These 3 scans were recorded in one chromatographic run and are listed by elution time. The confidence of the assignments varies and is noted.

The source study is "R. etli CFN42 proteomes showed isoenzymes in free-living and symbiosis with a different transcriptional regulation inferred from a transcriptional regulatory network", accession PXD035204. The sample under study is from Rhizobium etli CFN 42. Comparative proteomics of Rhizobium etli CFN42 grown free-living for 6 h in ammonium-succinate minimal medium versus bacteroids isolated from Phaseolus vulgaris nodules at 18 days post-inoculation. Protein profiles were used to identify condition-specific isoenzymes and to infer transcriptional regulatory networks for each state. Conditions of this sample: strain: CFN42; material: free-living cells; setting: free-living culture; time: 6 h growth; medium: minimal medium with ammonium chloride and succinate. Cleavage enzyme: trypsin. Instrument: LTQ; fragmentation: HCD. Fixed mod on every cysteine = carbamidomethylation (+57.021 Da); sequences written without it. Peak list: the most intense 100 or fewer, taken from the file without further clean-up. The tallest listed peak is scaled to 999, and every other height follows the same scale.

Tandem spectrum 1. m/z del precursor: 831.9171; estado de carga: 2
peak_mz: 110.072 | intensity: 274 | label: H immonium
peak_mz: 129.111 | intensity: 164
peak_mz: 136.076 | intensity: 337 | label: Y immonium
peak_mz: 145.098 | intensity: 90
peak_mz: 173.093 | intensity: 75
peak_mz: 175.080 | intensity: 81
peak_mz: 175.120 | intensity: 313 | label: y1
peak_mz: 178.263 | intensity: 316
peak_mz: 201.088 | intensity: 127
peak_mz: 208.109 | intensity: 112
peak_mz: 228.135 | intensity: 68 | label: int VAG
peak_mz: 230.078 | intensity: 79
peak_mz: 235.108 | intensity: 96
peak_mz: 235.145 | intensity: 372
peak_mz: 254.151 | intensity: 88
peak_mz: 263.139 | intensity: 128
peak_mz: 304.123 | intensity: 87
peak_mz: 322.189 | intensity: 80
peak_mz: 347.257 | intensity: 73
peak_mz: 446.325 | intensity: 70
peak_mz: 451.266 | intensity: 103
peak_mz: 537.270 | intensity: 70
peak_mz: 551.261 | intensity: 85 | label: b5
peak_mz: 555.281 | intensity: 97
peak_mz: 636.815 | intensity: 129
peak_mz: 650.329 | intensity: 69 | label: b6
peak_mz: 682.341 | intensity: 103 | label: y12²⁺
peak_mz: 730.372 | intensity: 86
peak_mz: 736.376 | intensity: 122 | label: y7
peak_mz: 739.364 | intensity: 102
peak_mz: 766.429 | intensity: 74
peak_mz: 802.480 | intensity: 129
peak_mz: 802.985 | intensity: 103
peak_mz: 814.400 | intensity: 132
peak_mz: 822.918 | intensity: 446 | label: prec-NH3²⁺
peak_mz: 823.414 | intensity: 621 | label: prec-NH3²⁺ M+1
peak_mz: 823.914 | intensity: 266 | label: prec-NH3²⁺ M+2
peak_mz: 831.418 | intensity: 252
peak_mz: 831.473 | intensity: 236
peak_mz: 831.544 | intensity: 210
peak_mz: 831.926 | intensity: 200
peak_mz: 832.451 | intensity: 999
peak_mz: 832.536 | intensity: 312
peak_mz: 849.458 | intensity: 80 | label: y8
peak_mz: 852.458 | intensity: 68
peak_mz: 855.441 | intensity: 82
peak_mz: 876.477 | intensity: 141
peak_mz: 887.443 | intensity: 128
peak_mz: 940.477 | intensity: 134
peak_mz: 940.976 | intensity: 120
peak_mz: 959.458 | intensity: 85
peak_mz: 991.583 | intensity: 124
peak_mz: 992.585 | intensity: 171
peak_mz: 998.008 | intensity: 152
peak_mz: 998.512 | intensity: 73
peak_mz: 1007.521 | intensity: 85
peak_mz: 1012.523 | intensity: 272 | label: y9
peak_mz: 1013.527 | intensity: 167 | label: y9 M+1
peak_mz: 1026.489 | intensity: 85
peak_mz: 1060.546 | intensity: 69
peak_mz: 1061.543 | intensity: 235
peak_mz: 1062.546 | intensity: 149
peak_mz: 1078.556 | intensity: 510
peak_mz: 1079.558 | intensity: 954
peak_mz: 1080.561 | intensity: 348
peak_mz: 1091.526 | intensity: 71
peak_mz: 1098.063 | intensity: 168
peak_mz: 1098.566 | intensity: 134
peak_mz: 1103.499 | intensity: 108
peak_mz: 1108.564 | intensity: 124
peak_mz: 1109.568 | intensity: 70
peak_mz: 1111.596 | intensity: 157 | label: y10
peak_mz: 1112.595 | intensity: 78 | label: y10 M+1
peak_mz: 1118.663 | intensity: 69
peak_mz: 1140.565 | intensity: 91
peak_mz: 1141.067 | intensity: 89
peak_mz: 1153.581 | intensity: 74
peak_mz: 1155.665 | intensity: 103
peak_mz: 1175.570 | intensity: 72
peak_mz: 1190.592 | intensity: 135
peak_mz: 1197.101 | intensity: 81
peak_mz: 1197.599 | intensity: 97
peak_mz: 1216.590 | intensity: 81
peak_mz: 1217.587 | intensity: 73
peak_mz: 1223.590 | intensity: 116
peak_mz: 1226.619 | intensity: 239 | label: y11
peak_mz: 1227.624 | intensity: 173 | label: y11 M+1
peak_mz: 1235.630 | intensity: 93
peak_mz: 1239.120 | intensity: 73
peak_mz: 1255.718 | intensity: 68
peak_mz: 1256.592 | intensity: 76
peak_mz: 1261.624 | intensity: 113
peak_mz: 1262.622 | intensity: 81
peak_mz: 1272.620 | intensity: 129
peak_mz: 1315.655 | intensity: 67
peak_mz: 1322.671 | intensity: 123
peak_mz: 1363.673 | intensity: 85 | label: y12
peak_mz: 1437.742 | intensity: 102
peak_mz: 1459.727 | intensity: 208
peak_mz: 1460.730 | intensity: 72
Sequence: LGQHDVYLNVAGGYR selected as M+1
ID confidence: toss-up, 55%
Not ruled out: LGQ(deam)HDVYLNVAGGYR (long shot, 35%)
A deamidated peptide is hard to tell from a heavier isotope of the unmodified one.

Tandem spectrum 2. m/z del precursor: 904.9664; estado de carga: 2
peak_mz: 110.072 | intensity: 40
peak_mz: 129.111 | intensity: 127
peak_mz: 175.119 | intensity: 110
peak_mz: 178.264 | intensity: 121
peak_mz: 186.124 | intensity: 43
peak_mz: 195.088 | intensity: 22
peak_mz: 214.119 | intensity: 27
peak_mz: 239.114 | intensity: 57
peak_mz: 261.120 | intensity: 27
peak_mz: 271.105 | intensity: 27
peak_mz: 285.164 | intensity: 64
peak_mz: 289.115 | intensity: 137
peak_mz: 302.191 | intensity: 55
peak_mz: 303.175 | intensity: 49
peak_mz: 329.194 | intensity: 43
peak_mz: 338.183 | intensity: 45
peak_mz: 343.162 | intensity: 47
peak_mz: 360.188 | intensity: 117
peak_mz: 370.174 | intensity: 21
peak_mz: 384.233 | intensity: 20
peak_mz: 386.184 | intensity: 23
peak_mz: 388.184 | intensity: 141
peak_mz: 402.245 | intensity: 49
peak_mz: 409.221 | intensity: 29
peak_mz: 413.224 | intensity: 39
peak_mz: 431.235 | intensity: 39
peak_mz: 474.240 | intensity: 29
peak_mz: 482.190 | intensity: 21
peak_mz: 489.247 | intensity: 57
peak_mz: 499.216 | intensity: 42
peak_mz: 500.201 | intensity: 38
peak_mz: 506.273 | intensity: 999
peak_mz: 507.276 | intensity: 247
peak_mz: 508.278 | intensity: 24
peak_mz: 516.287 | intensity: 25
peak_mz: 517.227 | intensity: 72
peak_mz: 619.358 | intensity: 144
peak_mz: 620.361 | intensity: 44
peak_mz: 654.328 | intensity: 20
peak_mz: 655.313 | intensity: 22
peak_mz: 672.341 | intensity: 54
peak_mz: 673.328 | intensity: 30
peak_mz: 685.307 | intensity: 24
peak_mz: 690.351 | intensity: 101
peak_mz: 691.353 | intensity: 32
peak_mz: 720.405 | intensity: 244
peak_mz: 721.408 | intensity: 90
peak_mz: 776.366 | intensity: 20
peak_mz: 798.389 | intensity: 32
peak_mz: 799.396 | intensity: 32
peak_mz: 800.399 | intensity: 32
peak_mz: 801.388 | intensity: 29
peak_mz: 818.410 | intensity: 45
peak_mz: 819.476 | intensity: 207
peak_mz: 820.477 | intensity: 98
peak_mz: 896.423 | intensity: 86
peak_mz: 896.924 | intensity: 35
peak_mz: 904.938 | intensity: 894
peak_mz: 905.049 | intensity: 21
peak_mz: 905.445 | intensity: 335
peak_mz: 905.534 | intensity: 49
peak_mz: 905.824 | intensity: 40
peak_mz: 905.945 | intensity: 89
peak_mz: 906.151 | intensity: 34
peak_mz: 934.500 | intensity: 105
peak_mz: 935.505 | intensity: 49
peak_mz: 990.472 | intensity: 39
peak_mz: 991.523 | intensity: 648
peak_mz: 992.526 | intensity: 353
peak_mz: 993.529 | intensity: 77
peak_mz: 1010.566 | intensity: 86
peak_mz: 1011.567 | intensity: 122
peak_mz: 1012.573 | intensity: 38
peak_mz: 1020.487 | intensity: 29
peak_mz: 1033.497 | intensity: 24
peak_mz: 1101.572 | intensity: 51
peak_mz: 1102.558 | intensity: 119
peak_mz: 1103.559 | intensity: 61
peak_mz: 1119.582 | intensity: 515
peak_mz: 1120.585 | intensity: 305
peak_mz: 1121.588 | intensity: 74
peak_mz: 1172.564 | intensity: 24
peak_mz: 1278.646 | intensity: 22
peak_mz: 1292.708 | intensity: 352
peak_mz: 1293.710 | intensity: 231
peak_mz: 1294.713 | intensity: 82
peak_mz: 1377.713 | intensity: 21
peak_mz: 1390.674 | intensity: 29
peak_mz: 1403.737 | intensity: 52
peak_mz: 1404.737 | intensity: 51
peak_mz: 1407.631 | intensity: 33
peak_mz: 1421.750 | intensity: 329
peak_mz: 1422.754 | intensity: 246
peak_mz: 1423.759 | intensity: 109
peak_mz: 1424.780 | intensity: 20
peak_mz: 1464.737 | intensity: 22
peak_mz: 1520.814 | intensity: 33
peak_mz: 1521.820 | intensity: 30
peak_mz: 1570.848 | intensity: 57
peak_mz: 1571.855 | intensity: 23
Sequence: not identified

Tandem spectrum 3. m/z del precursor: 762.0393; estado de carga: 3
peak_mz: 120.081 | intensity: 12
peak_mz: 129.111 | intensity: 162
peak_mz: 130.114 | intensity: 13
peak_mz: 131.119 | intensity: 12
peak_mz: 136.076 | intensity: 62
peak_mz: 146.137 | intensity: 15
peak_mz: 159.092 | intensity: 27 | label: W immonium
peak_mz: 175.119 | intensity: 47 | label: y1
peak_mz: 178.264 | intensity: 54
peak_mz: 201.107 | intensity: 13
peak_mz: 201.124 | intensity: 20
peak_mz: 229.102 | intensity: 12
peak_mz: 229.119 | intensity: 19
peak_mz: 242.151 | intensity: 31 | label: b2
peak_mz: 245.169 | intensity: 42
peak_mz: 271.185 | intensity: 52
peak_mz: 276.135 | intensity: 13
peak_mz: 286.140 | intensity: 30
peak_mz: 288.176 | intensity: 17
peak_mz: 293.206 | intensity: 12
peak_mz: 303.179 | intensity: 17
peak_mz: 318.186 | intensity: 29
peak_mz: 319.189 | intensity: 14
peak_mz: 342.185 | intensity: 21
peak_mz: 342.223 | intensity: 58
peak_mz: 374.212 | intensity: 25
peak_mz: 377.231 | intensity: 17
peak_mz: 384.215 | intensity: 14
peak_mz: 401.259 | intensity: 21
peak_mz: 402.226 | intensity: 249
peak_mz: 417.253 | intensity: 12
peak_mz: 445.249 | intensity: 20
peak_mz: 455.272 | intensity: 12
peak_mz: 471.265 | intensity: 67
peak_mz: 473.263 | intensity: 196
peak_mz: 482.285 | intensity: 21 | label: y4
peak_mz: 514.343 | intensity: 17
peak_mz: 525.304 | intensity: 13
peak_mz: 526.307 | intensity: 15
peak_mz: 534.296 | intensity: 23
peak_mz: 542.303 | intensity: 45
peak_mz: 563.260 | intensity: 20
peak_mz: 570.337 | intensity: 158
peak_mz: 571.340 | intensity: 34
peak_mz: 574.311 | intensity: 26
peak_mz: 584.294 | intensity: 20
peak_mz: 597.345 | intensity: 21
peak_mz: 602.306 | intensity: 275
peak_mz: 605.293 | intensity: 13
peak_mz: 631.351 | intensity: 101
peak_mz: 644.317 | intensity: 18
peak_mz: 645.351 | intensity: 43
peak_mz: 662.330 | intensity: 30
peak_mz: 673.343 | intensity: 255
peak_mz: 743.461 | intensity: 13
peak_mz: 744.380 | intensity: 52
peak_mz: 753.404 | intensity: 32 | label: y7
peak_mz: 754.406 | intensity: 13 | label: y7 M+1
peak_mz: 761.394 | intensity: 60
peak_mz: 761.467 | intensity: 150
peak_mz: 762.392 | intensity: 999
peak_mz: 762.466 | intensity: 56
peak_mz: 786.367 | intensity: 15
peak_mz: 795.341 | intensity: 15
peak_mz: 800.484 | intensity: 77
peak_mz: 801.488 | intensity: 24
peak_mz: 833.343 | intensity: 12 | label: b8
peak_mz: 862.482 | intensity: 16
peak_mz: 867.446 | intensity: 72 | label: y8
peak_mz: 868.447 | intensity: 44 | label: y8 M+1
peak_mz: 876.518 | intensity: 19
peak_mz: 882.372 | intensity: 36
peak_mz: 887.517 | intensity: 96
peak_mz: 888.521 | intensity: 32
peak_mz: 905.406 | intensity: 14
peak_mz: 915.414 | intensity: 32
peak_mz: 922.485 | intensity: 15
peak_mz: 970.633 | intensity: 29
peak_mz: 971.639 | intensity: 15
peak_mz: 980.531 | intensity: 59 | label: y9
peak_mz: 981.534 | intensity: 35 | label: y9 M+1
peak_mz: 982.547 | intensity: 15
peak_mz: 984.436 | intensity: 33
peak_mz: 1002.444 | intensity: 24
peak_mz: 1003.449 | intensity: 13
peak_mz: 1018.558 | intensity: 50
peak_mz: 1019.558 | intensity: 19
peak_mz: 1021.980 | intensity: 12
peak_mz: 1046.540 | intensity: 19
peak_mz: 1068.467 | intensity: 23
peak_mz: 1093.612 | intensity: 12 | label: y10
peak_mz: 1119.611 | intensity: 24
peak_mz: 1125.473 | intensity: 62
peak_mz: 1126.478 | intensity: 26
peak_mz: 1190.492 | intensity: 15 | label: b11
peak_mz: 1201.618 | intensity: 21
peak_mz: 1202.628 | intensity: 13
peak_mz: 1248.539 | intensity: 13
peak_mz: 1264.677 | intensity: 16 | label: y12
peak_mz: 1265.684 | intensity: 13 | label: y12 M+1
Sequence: LQM(ox)GGSDQWGNIINGVDLGHR selected as M+1
ID confidence: very likely, 90%
Elemental formula: C96H151N31O32S; Bond coverage: 9 of 20